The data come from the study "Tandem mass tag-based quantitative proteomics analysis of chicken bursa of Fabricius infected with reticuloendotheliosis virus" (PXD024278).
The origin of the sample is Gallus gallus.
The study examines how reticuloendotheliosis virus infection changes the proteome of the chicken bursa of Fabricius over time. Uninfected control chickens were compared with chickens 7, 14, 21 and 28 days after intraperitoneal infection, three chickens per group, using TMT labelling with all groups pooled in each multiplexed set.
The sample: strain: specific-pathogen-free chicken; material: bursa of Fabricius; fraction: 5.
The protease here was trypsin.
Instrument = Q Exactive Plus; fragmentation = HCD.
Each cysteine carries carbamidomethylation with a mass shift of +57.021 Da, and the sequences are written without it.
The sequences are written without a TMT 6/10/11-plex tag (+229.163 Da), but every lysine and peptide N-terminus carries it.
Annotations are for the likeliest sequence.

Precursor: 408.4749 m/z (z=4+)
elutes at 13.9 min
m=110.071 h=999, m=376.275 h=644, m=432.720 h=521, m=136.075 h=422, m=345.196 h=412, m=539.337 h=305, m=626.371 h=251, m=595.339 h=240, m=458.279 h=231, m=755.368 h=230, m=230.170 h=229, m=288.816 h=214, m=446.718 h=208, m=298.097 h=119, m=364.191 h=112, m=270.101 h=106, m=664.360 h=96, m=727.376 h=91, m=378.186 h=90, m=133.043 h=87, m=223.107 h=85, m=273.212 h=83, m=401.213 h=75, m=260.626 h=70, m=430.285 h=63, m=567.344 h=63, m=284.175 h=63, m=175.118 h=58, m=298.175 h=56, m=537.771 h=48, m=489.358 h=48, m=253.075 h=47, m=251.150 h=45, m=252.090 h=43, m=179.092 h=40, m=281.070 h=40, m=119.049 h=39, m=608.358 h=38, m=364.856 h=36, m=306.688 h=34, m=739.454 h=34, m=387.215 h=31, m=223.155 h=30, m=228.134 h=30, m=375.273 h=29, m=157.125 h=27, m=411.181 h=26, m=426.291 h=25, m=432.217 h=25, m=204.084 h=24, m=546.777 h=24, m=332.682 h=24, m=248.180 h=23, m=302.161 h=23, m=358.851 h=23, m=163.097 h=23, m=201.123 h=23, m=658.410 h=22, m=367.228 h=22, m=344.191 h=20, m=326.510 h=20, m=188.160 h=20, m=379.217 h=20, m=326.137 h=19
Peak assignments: 376.275 (y1 +K); 539.337 (y2 +Y); 626.371 (y3 +S); 739.454 (y4 +L); 345.196 (b1 +D); 458.279 (b2 +L); 595.339 (b3 +H); 298.175 (b3^2); 755.368 (b4 +C); 378.186 (b4^2); 446.718 (b5^2 +H); 546.777 (b7^2 +LS); 364.856 (b7^3); 608.358 (y3-18); 537.771 (b7-18^2); 430.285 (a2); 567.344 (a3); 727.376 (a4); 201.123 (internal LS); 223.155 (internal LH-28); 251.150 (internal LH); 270.101 (internal HC-28); 298.097 (internal HC); 411.181 (internal LHC); 110.071 (immonium H); 133.043 (immonium C(cam)); 136.075 (immonium Y); 230.170 (whole tag)
Rank 1: DLHCHLSYK
Certainty: near certain, 99%
Elemental formula: C67[13C]8H117N17[15N]2O19S
Monoisotopic mass: 1629.8703 Da
Precursor error: +0.1 ppm
Matched intensity: 71%
Neutral mass: 1629.870 Da
Stretches of unproven order: none